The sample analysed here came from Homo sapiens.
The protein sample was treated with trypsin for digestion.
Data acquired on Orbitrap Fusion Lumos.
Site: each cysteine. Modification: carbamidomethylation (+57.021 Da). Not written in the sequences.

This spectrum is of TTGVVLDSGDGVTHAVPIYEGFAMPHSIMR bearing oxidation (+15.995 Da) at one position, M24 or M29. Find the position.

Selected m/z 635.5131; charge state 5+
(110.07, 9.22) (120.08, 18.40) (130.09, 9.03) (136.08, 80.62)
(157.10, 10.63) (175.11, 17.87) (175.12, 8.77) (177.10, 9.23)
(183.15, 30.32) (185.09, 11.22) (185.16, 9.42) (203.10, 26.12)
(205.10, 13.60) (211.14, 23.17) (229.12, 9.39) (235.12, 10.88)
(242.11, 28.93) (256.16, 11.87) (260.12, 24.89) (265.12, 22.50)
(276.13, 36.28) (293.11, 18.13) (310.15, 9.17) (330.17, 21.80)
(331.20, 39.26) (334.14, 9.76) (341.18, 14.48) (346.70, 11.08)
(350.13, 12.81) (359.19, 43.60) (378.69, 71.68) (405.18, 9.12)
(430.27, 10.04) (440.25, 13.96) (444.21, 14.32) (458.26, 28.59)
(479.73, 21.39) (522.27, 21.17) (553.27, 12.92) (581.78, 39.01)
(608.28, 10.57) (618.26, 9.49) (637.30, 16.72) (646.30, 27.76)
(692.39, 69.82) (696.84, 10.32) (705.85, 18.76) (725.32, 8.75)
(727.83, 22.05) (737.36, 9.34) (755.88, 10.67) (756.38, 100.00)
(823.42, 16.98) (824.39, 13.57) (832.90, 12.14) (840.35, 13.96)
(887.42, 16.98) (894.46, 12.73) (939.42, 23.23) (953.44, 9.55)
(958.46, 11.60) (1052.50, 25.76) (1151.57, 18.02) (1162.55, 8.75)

Localization to M29 is in line with y5²⁺ at 330.17, y6²⁺ at 378.69 and y6 at 756.38; localization to M24 is not. The modification lies on M29, hence TTGVVLDSGDGVTHAVPIYEGFAMPHSIM(+15.99)R.

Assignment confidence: very high, 99%
Identified fragments: [(175.12, "y1"), (522.27, "y4"), (330.17, "y5²⁺"), (756.38, "y6"), (378.69, "y6²⁺"), (887.42, "y7"), (444.21, "y7²⁺"), (958.46, "y8"), (479.73, "y8²⁺"), (553.27, "y9²⁺"), (1162.55, "y10"), (581.78, "y10²⁺"), (646.30, "y11²⁺"), (727.83, "y12²⁺"), (832.90, "y14²⁺"), (203.10, "b2"), (260.12, "b3"), (359.19, "b4"), (458.26, "b5"), (705.85, "b15²⁺"), (692.39, "y6-CH4SO"), (346.70, "y6-CH4SO²⁺"), (823.42, "y7-CH4SO"), (894.46, "y8-CH4SO"), (637.30, "y11-H2O²⁺"), (824.39, "y14-NH3²⁺"), (185.09, "b2-H2O"), (242.11, "b3-H2O"), (341.18, "b4-H2O"), (440.25, "b5-H2O"), (696.84, "b15-H2O²⁺"), (175.11, "a2"), (331.20, "a4"), (430.27, "a5"), (157.10, "int GV"), (177.10, "int GF-CO"), (183.15, "int PI-CO"), (205.10, "int GF"), (211.14, "int PI"), (229.12, "int LD"), (235.12, "int PH"), (256.16, "int GVV"), (265.12, "int YE-CO"), (276.13, "int GFA"), (293.11, "int YE"), (310.15, "int THA"), (334.14, "int EGF"), (350.13, "int YEG"), (405.18, "int EGFA"), (110.07, "imm H"), (120.08, "imm F"), (136.08, "imm Y")]